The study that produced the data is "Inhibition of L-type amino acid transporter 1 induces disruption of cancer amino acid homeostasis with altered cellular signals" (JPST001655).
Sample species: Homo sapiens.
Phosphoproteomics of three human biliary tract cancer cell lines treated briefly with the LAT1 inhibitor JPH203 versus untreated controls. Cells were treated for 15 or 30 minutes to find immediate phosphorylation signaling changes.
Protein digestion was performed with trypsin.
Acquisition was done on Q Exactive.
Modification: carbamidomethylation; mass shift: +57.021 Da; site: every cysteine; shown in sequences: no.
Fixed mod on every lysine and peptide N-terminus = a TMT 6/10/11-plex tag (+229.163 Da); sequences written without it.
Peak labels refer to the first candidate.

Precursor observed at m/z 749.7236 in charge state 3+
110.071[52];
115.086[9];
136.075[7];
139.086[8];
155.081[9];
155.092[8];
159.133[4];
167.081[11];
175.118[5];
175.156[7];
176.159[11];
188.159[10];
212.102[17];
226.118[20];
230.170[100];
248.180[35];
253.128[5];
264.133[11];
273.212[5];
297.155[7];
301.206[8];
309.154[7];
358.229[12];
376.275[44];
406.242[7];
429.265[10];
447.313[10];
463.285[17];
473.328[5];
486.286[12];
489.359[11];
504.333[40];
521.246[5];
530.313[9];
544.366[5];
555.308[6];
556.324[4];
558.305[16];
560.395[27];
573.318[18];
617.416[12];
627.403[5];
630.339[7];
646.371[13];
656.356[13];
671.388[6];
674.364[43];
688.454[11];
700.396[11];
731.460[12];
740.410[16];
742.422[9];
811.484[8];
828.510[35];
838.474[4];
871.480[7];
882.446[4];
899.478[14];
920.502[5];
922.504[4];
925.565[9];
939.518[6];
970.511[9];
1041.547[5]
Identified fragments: tag ion = 230.170, int PQA = 297.155, int PPN = 309.154, b1 = 358.229, y1 = 376.275, y6-NH3++ = 406.242, y2 = 447.313, y7++ = 463.285, b2 = 486.286, y3 = 504.333, b3-H2O = 555.308, b3 = 573.318, y4 = 617.416, a4 = 646.371, b4-H2O = 656.356, b4 = 674.364, y5 = 731.460, y6-NH3 = 811.484, y6 = 828.510, a6 = 871.480, b6-NH3 = 882.446, b6 = 899.478, y7 = 925.565, b7 = 970.511, b8 = 1041.547
Sequences that fit:
1. QQSTPQAANS[Phospho]PPNLGAK: almost certain, 99%
Modifications: phosphorylation on S10
Formula: C87[13C]8H158N25[15N]2O33P
Explained intensity: 53%
Bond coverage: 14 of 16
From protein: Lysine-specific demethylase 3A (KDM3A, Q9Y4C1)
Position in protein: 316-332
Taxon: Homo sapiens
Observed mass: 2246.149 Da
Order not fixed by the main ion series: P5-Q6, N9-S10